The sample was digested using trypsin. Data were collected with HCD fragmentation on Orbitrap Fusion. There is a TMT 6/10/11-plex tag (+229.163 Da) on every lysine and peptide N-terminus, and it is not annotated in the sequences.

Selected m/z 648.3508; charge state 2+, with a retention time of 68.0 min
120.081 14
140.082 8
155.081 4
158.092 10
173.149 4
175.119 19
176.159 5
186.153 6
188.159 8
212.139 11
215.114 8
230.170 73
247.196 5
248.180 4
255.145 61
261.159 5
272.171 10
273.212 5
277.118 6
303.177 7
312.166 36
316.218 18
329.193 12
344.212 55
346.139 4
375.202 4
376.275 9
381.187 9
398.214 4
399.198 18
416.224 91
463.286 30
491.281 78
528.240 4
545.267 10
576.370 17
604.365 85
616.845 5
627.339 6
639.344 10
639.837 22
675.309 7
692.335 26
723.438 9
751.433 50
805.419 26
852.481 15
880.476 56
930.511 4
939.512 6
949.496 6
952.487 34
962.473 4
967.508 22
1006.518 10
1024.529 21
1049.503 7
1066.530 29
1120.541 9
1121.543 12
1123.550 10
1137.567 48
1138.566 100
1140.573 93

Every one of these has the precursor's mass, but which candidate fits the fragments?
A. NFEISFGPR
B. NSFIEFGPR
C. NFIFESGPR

Final answer: C, NFIFESGPR. Matches among the b and y ions: 9 for A, 7 for B and 15 for C.

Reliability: secure, 99%
Peaks accounted for: Imm-F = 120.081; internal-GP = 155.081; y1-NH3 = 158.092; y1 = 175.119; intact tag = 230.170; y2-NH3 = 255.145; internal-FI = 261.159; y2 = 272.171; internal-FE = 277.118; y3-NH3 = 312.166; a1 = 316.218; y3 = 329.193; b1 = 344.212; y4-H2O = 398.214; y4-NH3 = 399.198; y4 = 416.224; a2 = 463.286; b2 = 491.281; y5-NH3 = 528.240; y5 = 545.267; a3 = 576.370; b3 = 604.365; precursor-H2O++ = 639.344; precursor-NH3++ = 639.837; y6-NH3 = 675.309; y6 = 692.335; a4 = 723.438; b4 = 751.433; y7 = 805.419; a5 = 852.481; b5 = 880.476; a6 = 939.512; b6-H2O = 949.496; y8 = 952.487; b6 = 967.508; b7-H2O = 1006.518; b7 = 1024.529